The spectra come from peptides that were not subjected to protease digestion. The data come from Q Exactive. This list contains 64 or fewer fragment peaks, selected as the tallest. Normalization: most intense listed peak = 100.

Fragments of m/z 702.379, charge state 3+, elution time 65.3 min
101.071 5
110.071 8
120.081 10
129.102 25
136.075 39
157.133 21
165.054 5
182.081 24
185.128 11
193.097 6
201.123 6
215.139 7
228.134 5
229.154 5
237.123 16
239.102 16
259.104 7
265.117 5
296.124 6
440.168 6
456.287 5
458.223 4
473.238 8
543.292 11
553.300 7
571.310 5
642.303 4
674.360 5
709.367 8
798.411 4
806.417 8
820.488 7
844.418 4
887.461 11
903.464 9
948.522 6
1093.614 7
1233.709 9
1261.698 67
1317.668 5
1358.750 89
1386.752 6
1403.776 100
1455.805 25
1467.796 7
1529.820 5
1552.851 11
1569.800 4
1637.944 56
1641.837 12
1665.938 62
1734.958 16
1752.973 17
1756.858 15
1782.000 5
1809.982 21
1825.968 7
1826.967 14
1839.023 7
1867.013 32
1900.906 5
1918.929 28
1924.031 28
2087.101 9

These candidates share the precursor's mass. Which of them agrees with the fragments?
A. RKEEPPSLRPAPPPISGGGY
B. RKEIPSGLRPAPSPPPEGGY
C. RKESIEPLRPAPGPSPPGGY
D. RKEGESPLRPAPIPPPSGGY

Answer: A (RKEEPPSLRPAPPPISGGGY).

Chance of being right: 0.99
Fragment matches: 136.075: imm. Y, 182.081: y1, 201.123: int(SL), 239.102: y2, 259.104: int(SGGG), 296.124: y3, 543.292: b4, 806.417: b7-18, 844.418: y9, 1093.614: b9, 1233.709: a11, 1261.698: b11, 1358.750: b12, 1455.805: b13, 1552.851: b14, 1637.944: a15, 1665.938: b15, 1734.958: b16-18, 1752.973: b16, 1782.000: a17, 1809.982: b17, 1839.023: a18, 1867.013: b18, 1924.031: b19